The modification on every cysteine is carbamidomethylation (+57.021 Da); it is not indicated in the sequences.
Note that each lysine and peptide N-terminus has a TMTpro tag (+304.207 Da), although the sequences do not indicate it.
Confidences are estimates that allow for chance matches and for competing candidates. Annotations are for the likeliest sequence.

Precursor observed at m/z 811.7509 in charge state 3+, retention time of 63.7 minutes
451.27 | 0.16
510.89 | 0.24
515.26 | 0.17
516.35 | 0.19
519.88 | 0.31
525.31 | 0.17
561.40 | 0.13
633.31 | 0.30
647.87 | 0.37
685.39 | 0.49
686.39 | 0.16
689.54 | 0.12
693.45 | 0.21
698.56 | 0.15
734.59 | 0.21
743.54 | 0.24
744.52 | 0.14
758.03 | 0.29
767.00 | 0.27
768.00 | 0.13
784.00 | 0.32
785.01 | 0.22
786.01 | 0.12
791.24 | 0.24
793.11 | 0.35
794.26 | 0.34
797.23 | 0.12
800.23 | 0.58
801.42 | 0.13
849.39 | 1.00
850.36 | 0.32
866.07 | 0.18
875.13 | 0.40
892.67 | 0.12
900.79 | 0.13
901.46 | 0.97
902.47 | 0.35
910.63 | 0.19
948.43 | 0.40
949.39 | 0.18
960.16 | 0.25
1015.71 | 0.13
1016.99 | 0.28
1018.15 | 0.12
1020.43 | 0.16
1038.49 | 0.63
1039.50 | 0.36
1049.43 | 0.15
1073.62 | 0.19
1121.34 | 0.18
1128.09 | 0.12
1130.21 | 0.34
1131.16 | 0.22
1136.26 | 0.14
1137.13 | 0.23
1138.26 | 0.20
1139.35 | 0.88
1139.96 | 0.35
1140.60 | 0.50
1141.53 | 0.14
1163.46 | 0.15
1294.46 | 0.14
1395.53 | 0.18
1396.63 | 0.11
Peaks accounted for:
mz,ion
515.26,y4
685.39,y6 +AV
800.23,y7 +D
901.46,y8 +T
451.27,y8²⁺
1038.49,y9 +H
519.88,y9²⁺
743.54,y13²⁺
793.11,y14²⁺ +V
900.79,y16²⁺ +TD
1015.71,y18²⁺ +ND
633.31,b3 +VND
849.39,b5 +TD
948.43,b6 +V
1049.43,b7 +T
1163.46,b8 +N
1294.46,b9 +M
647.87,b9²⁺
1395.53,b10 +T
698.56,b10²⁺
767.00,b11²⁺ +H
875.13,b13²⁺ +TD
910.63,b14²⁺ +A
960.16,b15²⁺ +V
1016.99,b16²⁺ +N
1073.62,b17²⁺ +L
1130.21,b18²⁺ +L
510.89,y9-H2O²⁺
689.54,b10-H2O²⁺
758.03,b11-H2O²⁺
866.07,b13-H2O²⁺
561.40,y10-H2O²⁺ or y15-H2O³⁺
686.39,y6 iso1
801.42,y7 iso1
902.47,y8 iso1
949.39,b6 iso1
1039.50,y9 iso1
1396.63,b10 iso1
Leading candidate: VNDTDVTNMTHTDAVNLLR (99%)
Molecular formula: C95[13C]7H170N28[15N]2O36S
Theoretical neutral mass: 2432.2290 Da
Precursor mass error: +0.8 ppm
Cleavages seen: 16 of 18
Species: Homo sapiens
Observed mass: 2432.231 Da
Residues whose order the peaks leave open: N2-D3, T4-D5

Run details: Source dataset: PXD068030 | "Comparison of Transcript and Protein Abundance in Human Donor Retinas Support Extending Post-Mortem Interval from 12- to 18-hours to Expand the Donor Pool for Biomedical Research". Biological source: Homo sapiens. Recorded for this sample: material: retina (macular punch inferior to fovea); mixed in multiplex: post-mortem interval 12 h and 18 h, 7 donors; fraction: high pH fraction 22% acetonitrile. Cleavage enzyme: trypsin. Instrument used: Orbitrap Eclipse. Fragmentation used: CID. Expect fragment mass errors of up to 0.5 m/z.